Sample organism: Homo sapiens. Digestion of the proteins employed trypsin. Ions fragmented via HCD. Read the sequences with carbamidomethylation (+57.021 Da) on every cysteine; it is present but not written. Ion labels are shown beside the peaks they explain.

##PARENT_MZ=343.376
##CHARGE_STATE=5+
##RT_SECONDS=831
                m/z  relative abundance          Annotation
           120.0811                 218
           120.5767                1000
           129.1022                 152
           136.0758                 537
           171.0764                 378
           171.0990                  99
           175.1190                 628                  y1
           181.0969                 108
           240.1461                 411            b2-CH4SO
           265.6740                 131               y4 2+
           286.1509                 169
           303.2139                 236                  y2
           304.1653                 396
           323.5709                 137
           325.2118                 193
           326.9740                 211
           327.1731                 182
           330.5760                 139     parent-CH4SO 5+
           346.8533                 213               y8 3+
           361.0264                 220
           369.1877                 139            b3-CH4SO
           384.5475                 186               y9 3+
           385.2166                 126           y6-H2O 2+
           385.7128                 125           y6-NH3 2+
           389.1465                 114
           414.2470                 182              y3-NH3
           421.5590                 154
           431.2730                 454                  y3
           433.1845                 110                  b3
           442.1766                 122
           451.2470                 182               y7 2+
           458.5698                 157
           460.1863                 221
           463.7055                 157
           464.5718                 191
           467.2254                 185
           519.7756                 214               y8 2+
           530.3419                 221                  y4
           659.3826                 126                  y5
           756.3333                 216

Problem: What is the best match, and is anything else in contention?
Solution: RM(ox)EELHNQEVQKR (99%)